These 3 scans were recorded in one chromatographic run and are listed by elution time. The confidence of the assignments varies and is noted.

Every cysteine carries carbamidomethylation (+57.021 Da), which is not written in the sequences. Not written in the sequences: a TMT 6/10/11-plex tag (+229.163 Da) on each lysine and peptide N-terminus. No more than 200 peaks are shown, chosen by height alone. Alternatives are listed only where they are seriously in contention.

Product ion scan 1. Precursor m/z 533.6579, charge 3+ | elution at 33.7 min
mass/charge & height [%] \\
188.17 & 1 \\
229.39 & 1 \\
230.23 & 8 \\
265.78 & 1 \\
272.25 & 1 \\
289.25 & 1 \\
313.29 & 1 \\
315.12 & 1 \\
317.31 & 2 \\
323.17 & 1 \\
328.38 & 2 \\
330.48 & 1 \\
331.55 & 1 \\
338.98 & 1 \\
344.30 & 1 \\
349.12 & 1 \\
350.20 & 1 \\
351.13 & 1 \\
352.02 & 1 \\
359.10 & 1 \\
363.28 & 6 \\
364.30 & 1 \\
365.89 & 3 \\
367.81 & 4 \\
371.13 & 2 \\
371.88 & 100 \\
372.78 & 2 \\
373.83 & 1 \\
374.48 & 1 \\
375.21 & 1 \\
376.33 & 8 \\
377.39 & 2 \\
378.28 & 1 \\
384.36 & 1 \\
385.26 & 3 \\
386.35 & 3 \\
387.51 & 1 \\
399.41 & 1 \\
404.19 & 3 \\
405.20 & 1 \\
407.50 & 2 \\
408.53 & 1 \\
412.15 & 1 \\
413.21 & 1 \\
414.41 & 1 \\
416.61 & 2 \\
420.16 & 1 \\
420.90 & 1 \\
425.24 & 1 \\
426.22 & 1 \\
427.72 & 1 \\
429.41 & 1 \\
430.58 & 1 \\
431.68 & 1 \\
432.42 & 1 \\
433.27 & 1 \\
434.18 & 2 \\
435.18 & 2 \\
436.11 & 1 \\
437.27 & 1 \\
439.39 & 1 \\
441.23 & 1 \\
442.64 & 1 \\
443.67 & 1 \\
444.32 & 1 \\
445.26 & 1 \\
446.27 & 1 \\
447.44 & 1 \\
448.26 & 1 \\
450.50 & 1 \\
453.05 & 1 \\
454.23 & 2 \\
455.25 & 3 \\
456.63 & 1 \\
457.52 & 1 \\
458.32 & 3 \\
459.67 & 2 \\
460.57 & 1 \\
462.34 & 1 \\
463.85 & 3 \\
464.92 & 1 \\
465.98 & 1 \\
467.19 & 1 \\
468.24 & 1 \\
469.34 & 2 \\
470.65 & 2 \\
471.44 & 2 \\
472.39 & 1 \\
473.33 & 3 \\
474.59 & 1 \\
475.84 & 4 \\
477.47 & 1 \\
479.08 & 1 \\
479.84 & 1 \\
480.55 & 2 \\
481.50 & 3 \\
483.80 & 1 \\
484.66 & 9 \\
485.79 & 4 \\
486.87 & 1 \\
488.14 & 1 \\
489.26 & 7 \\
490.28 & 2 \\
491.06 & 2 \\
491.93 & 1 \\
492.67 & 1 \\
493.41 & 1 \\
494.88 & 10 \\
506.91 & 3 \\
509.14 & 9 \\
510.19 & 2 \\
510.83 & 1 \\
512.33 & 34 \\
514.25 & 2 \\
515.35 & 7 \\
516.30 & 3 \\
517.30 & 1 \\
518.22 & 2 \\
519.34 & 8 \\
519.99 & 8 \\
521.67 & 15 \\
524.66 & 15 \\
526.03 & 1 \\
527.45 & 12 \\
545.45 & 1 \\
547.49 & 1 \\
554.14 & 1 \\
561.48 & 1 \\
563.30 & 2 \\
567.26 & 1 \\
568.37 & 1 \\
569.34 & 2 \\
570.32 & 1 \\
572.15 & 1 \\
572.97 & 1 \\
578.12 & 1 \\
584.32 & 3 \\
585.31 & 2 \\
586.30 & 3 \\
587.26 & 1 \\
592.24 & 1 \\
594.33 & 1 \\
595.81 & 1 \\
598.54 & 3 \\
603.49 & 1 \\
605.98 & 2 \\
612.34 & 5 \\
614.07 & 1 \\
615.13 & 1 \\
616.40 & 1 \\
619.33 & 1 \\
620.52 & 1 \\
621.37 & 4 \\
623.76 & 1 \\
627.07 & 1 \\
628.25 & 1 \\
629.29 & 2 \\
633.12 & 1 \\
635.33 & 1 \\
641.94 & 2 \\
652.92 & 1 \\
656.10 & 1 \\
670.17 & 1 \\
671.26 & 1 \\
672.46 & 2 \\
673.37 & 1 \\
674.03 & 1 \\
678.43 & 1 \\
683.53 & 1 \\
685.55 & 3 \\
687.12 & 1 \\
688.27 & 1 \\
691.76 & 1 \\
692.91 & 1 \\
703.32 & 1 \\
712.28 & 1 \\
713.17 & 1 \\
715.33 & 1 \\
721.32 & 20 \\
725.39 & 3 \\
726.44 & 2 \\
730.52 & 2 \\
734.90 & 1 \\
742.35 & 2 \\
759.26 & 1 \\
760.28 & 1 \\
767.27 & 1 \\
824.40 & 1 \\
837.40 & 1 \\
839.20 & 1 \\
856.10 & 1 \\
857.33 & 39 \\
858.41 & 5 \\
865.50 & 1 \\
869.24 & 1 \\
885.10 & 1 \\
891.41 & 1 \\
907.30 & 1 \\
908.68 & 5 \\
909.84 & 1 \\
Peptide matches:
- SSPQLDPLRK [55%]
- other [45%]
Observed mass: 1597.952 Da
Peak assignments: 376.33 = y(1) +K; 641.94 = y(9)++; 404.19 = b(2) +SS; 629.29 = b(4) +PQ; 514.25 = y(2)-H2O; 371.88 = b(5)++ or y(4)++; 857.33 = b(6) or y(5); 377.39 = y(1) 13C; 405.20 = b(2) 13C

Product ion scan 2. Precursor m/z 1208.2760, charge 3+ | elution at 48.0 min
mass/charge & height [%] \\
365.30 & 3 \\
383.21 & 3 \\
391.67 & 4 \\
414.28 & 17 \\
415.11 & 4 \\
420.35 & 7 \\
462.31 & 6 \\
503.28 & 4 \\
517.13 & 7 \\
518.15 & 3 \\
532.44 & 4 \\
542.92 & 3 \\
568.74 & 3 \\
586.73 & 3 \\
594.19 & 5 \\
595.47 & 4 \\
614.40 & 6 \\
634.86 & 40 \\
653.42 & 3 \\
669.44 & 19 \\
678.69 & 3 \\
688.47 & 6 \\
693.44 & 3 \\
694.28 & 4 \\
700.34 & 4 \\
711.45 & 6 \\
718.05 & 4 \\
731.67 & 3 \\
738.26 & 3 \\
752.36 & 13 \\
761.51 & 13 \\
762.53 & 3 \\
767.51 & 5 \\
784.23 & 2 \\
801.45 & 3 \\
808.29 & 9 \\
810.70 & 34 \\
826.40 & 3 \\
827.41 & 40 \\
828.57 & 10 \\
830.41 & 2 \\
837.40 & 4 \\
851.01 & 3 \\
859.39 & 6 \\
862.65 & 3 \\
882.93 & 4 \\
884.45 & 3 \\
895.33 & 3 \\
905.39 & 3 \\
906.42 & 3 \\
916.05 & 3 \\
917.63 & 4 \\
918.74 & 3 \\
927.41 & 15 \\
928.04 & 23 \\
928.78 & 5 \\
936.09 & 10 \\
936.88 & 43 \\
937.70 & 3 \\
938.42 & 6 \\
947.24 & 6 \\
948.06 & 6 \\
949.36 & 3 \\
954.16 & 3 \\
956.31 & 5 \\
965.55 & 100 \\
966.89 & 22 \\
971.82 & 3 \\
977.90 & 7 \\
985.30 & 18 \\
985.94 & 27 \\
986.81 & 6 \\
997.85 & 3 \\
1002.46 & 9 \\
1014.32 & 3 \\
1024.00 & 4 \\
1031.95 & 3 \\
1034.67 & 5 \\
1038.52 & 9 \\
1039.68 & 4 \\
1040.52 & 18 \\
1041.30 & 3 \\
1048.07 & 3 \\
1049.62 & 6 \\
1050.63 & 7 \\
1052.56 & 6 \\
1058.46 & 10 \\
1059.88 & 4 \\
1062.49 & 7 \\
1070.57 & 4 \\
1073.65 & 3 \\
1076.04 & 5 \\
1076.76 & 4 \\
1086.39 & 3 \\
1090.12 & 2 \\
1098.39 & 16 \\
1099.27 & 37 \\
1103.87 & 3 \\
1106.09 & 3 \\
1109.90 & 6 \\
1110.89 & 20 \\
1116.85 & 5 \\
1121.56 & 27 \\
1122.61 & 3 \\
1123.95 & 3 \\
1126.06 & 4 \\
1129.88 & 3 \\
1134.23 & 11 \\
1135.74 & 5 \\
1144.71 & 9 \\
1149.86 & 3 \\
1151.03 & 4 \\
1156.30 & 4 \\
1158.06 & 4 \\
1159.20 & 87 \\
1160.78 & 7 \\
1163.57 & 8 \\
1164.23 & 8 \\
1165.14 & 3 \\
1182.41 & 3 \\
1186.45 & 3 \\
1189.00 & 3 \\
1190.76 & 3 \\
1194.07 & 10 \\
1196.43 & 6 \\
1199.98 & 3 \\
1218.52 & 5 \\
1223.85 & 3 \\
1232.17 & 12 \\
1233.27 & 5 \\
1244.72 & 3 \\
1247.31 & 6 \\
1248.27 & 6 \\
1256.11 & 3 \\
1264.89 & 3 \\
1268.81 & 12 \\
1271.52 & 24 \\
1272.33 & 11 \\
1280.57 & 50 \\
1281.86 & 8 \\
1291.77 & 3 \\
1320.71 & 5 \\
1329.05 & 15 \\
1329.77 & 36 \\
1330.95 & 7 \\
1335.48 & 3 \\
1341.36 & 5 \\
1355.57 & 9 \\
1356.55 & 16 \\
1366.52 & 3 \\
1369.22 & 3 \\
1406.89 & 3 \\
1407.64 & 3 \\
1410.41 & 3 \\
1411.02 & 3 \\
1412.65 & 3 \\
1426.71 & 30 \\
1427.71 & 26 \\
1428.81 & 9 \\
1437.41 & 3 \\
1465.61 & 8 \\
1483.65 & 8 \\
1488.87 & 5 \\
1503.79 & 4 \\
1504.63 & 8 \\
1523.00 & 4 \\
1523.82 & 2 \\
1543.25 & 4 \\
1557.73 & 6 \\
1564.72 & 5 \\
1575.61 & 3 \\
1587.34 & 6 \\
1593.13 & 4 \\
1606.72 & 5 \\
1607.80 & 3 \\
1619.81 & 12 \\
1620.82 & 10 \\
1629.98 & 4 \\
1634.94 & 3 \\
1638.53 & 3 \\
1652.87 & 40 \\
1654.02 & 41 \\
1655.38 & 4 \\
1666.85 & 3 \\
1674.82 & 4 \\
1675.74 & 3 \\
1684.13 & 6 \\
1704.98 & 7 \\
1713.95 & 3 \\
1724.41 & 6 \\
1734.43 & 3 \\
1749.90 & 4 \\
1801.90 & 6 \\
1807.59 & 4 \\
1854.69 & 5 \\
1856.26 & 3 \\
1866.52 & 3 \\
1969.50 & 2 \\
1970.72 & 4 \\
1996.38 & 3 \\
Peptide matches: no peptide assigned
Observed mass: 3621.806 Da

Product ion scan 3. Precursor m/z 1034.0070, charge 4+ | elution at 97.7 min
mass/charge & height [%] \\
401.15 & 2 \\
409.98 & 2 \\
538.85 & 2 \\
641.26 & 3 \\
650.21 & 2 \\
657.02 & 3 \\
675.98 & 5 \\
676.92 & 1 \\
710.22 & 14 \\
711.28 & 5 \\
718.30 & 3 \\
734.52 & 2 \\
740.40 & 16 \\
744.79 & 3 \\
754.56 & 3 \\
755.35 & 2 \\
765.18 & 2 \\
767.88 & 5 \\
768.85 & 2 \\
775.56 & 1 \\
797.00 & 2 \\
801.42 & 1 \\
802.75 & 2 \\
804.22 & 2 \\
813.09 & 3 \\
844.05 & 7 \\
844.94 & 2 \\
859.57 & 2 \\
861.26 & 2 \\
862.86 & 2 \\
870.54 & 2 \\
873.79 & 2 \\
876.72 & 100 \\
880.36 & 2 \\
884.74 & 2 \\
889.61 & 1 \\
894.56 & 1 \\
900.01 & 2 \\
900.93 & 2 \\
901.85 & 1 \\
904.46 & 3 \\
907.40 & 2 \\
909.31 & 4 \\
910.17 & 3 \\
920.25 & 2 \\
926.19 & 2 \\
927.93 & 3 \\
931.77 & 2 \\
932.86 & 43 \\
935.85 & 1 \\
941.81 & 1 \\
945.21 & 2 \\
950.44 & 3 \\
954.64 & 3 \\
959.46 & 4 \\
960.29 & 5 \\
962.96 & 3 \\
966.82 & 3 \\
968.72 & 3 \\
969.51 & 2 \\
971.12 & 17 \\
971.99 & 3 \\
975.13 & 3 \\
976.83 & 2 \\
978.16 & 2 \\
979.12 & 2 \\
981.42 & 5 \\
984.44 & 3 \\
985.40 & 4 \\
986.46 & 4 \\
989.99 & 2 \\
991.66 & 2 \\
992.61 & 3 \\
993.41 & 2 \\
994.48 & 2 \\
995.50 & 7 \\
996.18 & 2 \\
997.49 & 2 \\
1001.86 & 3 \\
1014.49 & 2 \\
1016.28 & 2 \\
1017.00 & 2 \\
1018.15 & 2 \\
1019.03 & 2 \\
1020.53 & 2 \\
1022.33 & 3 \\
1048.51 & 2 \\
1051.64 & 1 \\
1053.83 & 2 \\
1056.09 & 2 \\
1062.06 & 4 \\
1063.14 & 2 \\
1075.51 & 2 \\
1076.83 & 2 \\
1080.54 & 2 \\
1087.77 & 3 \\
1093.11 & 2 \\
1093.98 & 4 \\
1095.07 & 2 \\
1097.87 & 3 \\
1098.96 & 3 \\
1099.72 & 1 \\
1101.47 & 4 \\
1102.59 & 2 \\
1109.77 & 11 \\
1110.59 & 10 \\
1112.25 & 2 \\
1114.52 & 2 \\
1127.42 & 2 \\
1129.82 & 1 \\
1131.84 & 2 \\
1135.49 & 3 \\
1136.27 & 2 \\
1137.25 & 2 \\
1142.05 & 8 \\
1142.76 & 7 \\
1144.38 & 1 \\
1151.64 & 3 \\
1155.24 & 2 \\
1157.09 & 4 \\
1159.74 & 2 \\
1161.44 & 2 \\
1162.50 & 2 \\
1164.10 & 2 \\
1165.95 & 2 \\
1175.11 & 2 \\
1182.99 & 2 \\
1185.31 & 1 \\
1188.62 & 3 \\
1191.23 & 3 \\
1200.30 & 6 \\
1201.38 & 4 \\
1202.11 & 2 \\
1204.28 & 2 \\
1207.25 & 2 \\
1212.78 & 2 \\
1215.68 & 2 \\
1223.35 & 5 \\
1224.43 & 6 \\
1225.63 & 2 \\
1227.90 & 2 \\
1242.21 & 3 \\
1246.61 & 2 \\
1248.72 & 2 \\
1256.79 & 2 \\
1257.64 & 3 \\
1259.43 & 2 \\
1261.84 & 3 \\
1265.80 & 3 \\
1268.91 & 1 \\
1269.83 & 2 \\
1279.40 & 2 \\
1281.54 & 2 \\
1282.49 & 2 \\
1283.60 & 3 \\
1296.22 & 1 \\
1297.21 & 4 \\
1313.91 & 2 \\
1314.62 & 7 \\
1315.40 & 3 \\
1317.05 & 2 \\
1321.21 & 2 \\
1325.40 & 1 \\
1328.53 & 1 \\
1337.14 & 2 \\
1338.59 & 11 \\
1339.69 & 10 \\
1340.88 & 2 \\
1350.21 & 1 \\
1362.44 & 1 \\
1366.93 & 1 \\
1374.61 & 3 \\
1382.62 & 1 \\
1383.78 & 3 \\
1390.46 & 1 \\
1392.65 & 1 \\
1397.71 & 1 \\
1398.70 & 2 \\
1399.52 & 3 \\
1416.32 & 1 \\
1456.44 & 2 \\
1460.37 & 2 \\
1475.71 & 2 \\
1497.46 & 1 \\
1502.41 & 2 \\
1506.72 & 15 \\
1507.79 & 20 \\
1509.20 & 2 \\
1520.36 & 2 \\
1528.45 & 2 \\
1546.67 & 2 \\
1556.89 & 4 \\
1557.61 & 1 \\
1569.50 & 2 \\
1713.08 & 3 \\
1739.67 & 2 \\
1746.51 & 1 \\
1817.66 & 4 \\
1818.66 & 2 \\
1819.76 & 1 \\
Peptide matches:
- AVSYDDTLEDPAPMT[+79.9663]PPPSDMGSVPWKPVIPER [70%]
- AVSYDDTLEDPAPMTPPPSDMGS[+79.9663]VPWKPVIPER [15%]
- AVSYDDTLEDPAPMTPPPS[+79.9663]DMGSVPWKPVIPER [10%]
These differ only in where the modification sits.
Source protein: Putative monooxygenase p33MONOX (KIAA1191, Q96A73)
Observed mass: 4131.999 Da
Peak assignments (first sequence): 401.15 = y(3) +PER; 710.22 = y(6) +PVI; 1109.77 = y(18)++; 740.40 = y(18)+++; 876.72 = y(21)+++ +PMT[+79.9663]; 932.86 = y(23)+++ +PA; 971.12 = y(24)+++ +D; 880.36 = b(6); 981.42 = b(7) +T; 1338.59 = b(10) +LED; 1506.72 = b(12) +PA; 711.28 = y(6) 13C; 1339.69 = b(10) 13C

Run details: The sample was sourced from Homo sapiens. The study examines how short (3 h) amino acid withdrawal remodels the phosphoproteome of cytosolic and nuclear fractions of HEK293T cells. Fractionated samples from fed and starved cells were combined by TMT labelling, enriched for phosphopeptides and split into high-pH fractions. Sample conditions: strain: HEK293T; material: cells; extract: phosphopeptide enrichment (Fe-NTA); fraction: 6. Enzymatic digestion was performed using trypsin. Spectra from Orbitrap Fusion Lumos, fragmentation method CID. Fragments were measured at unit resolution, so match them within 0.5 m/z.